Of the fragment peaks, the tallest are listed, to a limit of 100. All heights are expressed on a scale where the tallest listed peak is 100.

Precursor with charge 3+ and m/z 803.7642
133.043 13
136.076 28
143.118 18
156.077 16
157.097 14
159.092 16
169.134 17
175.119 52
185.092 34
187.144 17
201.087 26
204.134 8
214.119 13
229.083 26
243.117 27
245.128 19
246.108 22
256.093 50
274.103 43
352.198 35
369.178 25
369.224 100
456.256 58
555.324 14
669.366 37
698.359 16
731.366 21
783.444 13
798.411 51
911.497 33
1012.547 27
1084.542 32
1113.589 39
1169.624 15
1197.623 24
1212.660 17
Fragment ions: 175.119 -> y1, 369.224 -> y3, 456.256 -> y4, 555.324 -> y5, 669.366 -> y6, 798.411 -> y7, 911.497 -> y8, 1012.547 -> y9, 1113.589 -> y10, 1212.660 -> y11, 274.103 -> b2, 731.366 -> b6, 1084.542 -> b10, 1197.623 -> b11, 352.198 -> y3-NH3, 256.093 -> b2-H2O, 369.178 -> b3-H2O, 246.108 -> a2, 1169.624 -> a11, 157.097 -> internal-SP-CO, 185.092 -> internal-SP, 214.119 -> internal-NV
What it could be:
- [+57.0215]-DTLTSRPAQGIVTTLENVSPPR - 75%
Measured neutral mass: 2408.271 Da

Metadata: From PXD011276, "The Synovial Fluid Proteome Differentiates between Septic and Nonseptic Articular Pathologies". This one is from Equus caballus. Sample details: material: synovial fluid; health: osteochondrosis; extract: ProteoMiner low-abundance protein enrichment, on-bead tryptic digest. The proteins had been digested by trypsin. The data come from Q Exactive.